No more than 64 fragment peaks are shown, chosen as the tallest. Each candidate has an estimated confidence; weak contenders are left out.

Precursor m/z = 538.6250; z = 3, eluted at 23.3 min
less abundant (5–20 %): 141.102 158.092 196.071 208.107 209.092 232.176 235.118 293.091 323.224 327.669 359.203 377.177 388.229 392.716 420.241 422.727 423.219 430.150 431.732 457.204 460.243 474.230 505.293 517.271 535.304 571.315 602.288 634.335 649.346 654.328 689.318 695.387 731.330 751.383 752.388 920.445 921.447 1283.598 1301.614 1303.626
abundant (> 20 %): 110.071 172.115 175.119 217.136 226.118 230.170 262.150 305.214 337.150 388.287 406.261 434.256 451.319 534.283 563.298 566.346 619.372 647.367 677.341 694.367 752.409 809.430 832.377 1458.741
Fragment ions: y1 at 451.319, y2 at 566.346, y3 at 695.387, y4 at 752.409, y5 at 809.430, b5++ at 431.732, b6++ at 460.243, b5-H2O++ at 422.727, b5-NH3++ at 423.219, intact tag at 305.214
Possible identities:
#1 EENK[+304.2071]GGEDK[+304.2071]: 99%
Modified residues: a TMTpro tag on K4 and a TMTpro tag on K9 | Formula: C55[13C]14H114N14[15N]4O25 | Theoretical neutral mass: 1612.8554 Da | Bonds covered: 5 of 8 | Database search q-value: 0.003 | Protein: 14-3-3 protein epsilon (Ywhae, P62259) | Organism: Mus musculus | Precursor neutral mass: 1612.853 Da

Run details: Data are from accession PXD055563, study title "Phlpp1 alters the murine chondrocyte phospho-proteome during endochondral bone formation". The analysed material came from Mus musculus. Sample conditions: material: chondrocytes; extract: total protein (unenriched); fraction: 11. Protein digestion was performed with trypsin. What were the spectra measured on? Orbitrap Fusion Lumos.